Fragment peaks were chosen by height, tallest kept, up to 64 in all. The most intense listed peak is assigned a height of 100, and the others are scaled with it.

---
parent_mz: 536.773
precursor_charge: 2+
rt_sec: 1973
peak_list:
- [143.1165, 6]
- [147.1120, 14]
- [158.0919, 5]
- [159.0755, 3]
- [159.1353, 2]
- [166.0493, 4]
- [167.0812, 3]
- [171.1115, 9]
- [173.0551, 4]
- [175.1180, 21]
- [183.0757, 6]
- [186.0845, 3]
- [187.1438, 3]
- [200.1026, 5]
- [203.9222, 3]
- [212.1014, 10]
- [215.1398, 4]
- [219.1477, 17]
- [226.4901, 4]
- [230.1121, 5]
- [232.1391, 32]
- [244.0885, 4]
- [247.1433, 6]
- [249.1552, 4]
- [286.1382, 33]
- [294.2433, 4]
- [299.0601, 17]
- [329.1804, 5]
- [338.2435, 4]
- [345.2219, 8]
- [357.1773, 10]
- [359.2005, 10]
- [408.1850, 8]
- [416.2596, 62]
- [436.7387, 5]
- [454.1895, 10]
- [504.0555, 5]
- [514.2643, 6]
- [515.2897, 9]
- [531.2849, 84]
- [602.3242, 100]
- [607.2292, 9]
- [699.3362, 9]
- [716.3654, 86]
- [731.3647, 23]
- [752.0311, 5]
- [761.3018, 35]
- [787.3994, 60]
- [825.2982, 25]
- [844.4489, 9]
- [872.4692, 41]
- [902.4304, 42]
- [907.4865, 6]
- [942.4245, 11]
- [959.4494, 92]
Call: LGDANADAIGR
Confidence in the match: 99%
Other candidates: none
Modifications: none | Bonds covered: 10 of 10 | Precursor neutral mass: 1071.531 Da | Peptide ends: one end was not made by the enzyme
Peak assignments: {"y6": 602.3242, "y10": 959.4494, "y7": 716.3654, "y5": 531.2849, "y4": 416.2596, "y8": 787.3994, "y9": 902.4304, "b3": 286.1382, "y2": 232.1391, "y1": 175.1180, "y10-NH3": 942.4245, "b4": 357.1773, "b5-NH3": 454.1895, "y7-NH3": 699.3362, "b2": 171.1115, "y3": 345.2219, "y5-NH3": 514.2643, "a2": 143.1165, "y1-NH3": 158.0919, "a4": 329.1804, "GD internal": 173.0551, "AN internal": 186.0845}

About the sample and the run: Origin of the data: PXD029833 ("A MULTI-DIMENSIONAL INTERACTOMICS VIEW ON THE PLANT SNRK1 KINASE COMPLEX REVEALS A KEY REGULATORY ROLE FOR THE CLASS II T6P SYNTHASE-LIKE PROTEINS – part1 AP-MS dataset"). Organism of origin: Arabidopsis thaliana. The proteins were cleaved with trypsin.